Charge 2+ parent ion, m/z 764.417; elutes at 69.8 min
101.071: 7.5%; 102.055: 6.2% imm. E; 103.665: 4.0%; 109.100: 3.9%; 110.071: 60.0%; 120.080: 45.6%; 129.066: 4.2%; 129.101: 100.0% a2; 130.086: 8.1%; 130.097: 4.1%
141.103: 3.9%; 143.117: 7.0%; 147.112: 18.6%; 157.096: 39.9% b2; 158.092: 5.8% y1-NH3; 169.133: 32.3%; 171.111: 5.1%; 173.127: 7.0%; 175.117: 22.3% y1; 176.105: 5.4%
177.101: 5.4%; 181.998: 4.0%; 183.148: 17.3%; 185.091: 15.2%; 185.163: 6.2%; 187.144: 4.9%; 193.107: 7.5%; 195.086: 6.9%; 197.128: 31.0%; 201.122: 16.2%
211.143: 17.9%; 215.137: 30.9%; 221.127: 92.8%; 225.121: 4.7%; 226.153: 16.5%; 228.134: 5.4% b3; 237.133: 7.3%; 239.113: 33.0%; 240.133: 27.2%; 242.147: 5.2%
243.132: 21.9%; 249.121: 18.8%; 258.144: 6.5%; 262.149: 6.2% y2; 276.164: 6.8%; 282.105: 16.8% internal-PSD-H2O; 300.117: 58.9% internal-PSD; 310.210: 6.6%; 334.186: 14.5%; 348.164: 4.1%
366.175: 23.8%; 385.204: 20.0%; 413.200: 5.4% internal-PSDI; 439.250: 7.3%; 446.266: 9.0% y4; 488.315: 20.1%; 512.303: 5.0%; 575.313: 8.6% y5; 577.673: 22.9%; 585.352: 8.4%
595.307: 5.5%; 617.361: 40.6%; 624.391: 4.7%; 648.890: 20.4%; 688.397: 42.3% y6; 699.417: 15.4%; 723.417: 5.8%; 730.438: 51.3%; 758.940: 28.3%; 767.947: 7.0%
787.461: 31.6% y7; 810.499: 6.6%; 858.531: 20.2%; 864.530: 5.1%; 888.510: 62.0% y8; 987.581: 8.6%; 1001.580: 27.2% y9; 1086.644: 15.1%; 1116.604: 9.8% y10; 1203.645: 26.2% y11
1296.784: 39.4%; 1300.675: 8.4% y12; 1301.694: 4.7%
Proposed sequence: VGAPSDITVIELASR (confident, 99%)
Monoisotopic mass: 1526.8304 Da
Intensity explained: 32%
From protein: Integral membrane protein (SCO4849, Q9KZ97)
Species: Streptomyces coelicolor
Measured neutral mass: 1526.819 Da

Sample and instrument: The sample is from Streptomyces coelicolor A3(2). Sample conditions: strain: A3(2); material: 70S ribosome fraction; genotype: wblC deletion mutant; treatment: tetracycline; dose: 0.25 µg/ml; time: 2 h. Cleaved with trypsin. Spectra were recorded on Q Exactive using HCD fragmentation.